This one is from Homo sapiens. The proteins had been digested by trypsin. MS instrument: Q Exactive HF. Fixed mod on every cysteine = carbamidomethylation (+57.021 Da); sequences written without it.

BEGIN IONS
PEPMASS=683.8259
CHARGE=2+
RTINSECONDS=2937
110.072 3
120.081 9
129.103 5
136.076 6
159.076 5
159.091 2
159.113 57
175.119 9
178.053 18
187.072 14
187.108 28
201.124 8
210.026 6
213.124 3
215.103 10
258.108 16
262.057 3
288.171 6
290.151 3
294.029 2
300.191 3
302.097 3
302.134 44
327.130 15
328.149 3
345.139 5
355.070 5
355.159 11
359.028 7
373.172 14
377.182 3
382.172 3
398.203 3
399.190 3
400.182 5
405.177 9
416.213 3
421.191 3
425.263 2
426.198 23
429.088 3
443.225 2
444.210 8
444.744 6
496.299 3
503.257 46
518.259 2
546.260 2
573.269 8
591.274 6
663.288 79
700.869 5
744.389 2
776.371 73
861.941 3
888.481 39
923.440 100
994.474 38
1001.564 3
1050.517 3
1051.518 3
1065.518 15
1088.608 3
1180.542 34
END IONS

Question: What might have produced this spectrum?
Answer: SVDAAFICPGSSR (near certain)

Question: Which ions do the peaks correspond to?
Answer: Imm-F = 120.081, internal DA-CO = 159.076, a2 = 159.113, y1 = 175.119, internal DA = 187.072, b2 = 187.108, internal VD = 215.103, internal DAA = 258.108, internal AAF = 290.151, b3 = 302.134, b4-H2O = 355.159, b4 = 373.172, internal DAAF = 405.177, a5 = 416.213, internal FIC = 421.191, b5-H2O = 426.198, b5 = 444.210, y5 = 503.257, b6-H2O = 573.269, b6 = 591.274, y6 = 663.288, y7 = 776.371, y8 = 923.440, y9 = 994.474, y10 = 1065.518, y11 = 1180.542